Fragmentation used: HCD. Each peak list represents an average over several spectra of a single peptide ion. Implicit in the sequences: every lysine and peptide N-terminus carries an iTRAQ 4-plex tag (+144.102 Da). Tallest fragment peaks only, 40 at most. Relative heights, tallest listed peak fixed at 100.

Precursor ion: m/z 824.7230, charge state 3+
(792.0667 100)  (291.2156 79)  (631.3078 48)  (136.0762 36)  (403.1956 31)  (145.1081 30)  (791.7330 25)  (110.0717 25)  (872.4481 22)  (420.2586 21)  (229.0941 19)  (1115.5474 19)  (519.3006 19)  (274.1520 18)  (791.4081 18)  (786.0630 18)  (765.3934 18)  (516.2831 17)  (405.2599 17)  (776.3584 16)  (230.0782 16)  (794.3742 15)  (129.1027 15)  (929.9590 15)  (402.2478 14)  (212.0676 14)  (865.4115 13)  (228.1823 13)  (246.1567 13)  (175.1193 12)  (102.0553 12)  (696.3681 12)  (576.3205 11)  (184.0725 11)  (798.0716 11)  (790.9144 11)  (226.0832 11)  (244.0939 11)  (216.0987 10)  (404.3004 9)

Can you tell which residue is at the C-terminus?
K = lysine.

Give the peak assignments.
mz,ion
291.2156,y1
420.2586,y2
696.3681,y4
274.1520,b1
403.1956,b2
516.2831,b3
631.3078,b4
794.3742,b5
865.4115,b6
402.2478,y2-H2O
765.3934,y5-H3PO4
519.3006,y6-H3PO4^2+
576.3205,y7-H3PO4^2+
790.9144,y11-H3PO4^2+
872.4481,y12-H3PO4^2+
929.9590,y13-H3PO4^2+
776.3584,b5-H2O
246.1567,a1
792.0667,prec-H3PO4^3+
216.0987,internal-EN-CO
226.0832,internal-EN-H2O
244.0939,internal-EN
102.0553,E immonium
136.0762,Y immonium
145.1081,whole tag
791.4081,y11-H3PO4^2+ isotope

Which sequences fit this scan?
EEIDYATQENKS[Phospho]FEEK (prob. 99%)

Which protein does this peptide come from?
Glideosome-associated protein 45 (GAP45, Q8I5I8), residues 78 to 93.